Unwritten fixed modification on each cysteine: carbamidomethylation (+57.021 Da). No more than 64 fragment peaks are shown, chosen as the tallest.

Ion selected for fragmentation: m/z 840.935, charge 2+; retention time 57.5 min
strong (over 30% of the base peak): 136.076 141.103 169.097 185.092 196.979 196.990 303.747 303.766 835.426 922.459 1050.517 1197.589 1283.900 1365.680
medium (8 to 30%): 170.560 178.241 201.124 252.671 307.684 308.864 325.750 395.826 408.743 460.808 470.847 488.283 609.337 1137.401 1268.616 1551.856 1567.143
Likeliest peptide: TTLPAFQSPEFSVTR
Chance of being right: 99%
Next best: none
Modified residues: none | Formula: C76H117N19O24 | Calculated monoisotopic mass: 1679.8519 Da | Explained intensity: 32% | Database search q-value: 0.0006 | Source protein: Sorting nexin (SNX5, A0A3Q2GXN3) | Protein positions: 94-108 | Protein's organism: Equus caballus | Neutral mass: 1679.855 Da | Residues the ladder does not order: T1-L3, P9-E10, F11-R15
Assigned peaks:
835.426	y7
922.459	y8
185.092	b2-H2O
1365.680	y12
1197.589	y10
1050.517	y9
609.337	y5
1268.616	y11

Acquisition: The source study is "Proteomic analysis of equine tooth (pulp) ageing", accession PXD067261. The specimen is from Equus caballus. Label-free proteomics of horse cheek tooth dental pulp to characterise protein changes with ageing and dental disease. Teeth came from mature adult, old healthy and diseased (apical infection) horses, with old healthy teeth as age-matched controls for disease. Experimental condition: material: dental pulp of cheek tooth; extract: guanidine hydrochloride extract. Digested with trypsin. The experiment used Q Exactive HF as its mass spectrometer.